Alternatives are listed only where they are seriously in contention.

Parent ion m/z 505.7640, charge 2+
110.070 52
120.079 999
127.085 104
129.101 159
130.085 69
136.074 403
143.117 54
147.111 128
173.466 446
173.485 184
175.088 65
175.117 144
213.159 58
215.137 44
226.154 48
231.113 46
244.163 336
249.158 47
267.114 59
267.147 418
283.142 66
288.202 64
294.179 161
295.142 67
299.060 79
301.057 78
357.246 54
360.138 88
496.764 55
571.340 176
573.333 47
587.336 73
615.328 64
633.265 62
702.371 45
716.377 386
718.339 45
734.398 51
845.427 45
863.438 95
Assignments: {"y1 +K": 147.111, "y2 +P": 244.163, "y3 +L": 357.246, "y5 +EE": 615.328, "y6 +T": 716.377, "y7 +F": 863.438, "b2 +FF": 295.142, "y1-H2O": 129.101, "y1-NH3": 130.085, "y2-H2O": 226.154, "y7-H2O": 845.427, "a2": 267.147, "int TEE": 360.138, "imm. F": 120.079}
Sequence: FFTEELPK, firm
PTMs: none | Theoretical neutral mass: 1009.5120 Da | Error: +1.4 ppm | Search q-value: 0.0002 | Taxon: Labeo rohita | Measured neutral mass: 1009.513 Da

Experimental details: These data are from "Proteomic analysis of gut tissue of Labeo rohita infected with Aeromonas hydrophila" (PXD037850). The material is from Labeo rohita. Sample conditions: material: intestine tissue; treatment: vehicle (PBS injection); time: 48 hours post infection. Proteins were cut into peptides with trypsin. Data were collected with HCD fragmentation on Orbitrap Fusion.